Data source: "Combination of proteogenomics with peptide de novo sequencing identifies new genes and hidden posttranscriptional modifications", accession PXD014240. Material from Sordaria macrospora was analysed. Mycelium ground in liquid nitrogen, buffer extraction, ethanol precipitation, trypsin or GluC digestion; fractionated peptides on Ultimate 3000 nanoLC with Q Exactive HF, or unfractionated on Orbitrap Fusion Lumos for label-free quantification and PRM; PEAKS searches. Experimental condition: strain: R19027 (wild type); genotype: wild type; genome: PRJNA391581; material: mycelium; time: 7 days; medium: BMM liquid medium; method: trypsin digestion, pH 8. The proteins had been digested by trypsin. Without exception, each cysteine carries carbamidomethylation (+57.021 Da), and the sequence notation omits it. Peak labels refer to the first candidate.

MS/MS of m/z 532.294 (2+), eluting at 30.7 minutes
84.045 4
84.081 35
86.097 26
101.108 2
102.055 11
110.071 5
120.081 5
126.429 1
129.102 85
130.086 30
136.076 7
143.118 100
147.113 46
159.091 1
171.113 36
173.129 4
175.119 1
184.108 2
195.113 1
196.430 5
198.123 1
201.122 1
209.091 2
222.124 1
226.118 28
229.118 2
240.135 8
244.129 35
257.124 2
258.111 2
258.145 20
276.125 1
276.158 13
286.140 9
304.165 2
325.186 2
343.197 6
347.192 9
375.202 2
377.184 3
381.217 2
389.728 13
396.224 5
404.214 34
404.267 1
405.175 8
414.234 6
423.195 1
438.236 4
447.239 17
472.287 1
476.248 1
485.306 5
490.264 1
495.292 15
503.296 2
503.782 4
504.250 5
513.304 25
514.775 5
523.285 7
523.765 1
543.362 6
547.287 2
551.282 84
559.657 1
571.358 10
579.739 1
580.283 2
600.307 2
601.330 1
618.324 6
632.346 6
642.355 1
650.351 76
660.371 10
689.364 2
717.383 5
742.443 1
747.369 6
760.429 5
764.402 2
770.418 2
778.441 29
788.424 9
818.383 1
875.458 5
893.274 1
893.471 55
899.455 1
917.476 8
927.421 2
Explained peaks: E-H2O immonium 84.05 | K-NH3 immonium 84.08 | L/I immonium 86.10 | K immonium 101.11 | E immonium 102.06 | F immonium 120.08 | y1-H2O 129.10 | y1-NH3 130.09 | a2 143.12 | y1 147.11 | b2 171.11 | int LD-CO 201.12 | int LD 229.12 | int DK 244.13 | a3 258.15 | y2 276.16 | b3 286.14 | int VFG 304.17 | int DKV 343.20 | y3 347.19 | int VFGA 375.20 | y7-NH3^2+ 381.22 | y7^2+ 389.73 | b4-H2O 396.22 | y4 404.21 | int FGAE 405.18 | b4 414.23 | y8-H2O^2+ 438.24 | y8^2+ 447.24 | a5 485.31 | int DKVF 490.26 | b5-H2O 495.29 | y9^2+ 503.78 | b5 513.30 | p-H2O^2+ 523.29 | y5 551.28 | y6-H2O 632.35 | b6-H2O 642.36 | y6 650.35 | b6 660.37 | y7-H2O 760.43 | b8-H2O 770.42 | y7 778.44 | b8 788.42 | y8-H2O 875.46 | y8 893.47 | b9-H2O 899.46 | b9 917.48
Best match: GLDKVFGAEK
P(correct): 0.99
Alternative assignments: none found
Modifications: none
Chemical formula: C48H78N12O15
Calculated mass: 1062.5710 Da
Bonds covered: 9 of 9
Protein: RRM domain-containing protein (SMACR_00702, A0A8S8ZWS9)
Residues: 230-239
Observed mass: 1062.573 Da
Residues the ladder does not order: none